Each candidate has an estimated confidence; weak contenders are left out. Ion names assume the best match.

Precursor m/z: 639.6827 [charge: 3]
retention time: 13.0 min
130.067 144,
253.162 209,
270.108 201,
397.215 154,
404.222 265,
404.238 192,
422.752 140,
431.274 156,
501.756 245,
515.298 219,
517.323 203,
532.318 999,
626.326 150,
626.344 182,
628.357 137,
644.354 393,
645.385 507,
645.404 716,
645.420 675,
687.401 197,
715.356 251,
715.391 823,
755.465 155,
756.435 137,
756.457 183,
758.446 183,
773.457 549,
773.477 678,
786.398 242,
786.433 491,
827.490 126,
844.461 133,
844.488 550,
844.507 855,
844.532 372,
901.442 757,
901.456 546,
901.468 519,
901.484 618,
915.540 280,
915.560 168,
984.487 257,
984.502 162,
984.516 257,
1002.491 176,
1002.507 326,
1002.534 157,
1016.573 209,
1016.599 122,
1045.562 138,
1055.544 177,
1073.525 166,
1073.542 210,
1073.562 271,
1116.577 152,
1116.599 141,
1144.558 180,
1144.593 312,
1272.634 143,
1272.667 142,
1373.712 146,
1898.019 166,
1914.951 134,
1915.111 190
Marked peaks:
253.162,b2-NH3
422.752,y7^2
431.274,y3
501.756,b9^2
515.298,y4-NH3
532.318,y4
626.344,b5-H2O
644.354,b5
645.404,y5
687.401,a6
715.391,b6
755.465,y6-H2O
756.435,y6-NH3
773.457,y6
786.433,b7
844.507,y7
901.456,b8
915.540,y8
984.487,b9-H2O
1002.507,b9
1016.573,y9
1055.544,b10-H2O
1073.542,b10
1116.577,a11
1144.558,b11
1272.634,b12
Top hit: LRSWTAADTAAQITQRK, 0.99
Mods: none
Intensity explained: 47%
Observed mass: 1916.026 Da
Residues whose order the peaks leave open: L1-T5, Q15-K17

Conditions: The sample material stems from Homo sapiens. Recorded for this sample: run type: fraction series; strain: IHW09052; material: HLA-homozygous B lymphoblastoid cells; medium: RPMI with 15% fetal bovine serum and sodium pyruvate; extract: HLA-DQ-bound peptides (SPVL3 antibody affinity eluate); fraction: RP-HPLC fraction 20. The samples were not digested with a protease. What were the spectra measured on? TripleTOF 5600.